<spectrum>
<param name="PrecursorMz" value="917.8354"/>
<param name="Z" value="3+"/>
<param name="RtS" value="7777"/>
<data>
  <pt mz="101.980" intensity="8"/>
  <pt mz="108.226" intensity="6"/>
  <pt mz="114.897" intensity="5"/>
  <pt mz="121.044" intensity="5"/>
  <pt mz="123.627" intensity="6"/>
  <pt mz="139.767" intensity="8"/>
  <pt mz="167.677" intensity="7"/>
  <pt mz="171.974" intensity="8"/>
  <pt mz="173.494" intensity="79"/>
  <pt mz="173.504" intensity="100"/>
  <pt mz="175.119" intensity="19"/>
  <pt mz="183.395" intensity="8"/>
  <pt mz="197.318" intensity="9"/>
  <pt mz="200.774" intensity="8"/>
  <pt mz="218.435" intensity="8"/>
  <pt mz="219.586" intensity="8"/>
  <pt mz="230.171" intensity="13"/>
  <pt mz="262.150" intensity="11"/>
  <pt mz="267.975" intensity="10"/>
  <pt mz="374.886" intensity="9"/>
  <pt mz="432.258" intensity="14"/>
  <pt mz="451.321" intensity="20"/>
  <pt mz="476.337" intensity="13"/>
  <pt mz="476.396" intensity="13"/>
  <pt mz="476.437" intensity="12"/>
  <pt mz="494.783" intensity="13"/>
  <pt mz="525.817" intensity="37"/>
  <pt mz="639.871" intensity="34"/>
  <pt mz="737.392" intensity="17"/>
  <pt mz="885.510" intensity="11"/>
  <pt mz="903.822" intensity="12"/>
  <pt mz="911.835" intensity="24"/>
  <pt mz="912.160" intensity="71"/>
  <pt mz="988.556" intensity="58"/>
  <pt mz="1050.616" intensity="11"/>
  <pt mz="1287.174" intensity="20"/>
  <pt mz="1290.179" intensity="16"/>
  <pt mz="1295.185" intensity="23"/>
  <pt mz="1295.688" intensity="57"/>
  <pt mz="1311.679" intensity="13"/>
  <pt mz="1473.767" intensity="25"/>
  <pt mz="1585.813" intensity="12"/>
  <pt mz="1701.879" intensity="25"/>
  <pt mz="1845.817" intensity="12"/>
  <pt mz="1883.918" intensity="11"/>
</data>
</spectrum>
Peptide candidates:
1. (+304.21)-ARPFPDGLAEDIDK(+304.21)GEVSAR | 90%
Modifications: a TMTpro tag on the N-terminus and a TMTpro tag on K14
Elemental formula: C108[13C]14H197N29[15N]4O38
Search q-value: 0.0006
Source protein: Elongation factor 2 (Eef2, P58252)
Position in protein: 606-625
Order not shown by the fragments: A1-D6, G7-D11, I12-D13, K14-E16, V17-A19
Ions assigned: 175.119 [y1], 432.258 [y4], 494.783 [b6^2], 525.817 [y7^2], 639.871 [y9^2], 737.392 [b11^2], 911.835 [precursor-H2O^3], 912.160 [precursor-NH3^3], 988.556 [b6], 1050.616 [y7], 1473.767 [b11], 1701.879 [b13]

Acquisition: Sample origin: Mus musculus. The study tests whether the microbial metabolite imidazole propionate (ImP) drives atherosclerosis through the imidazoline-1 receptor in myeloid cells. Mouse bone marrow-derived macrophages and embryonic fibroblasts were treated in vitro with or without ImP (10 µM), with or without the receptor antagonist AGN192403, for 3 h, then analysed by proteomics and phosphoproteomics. Protease: trypsin. Setup: Orbitrap Fusion, HCD.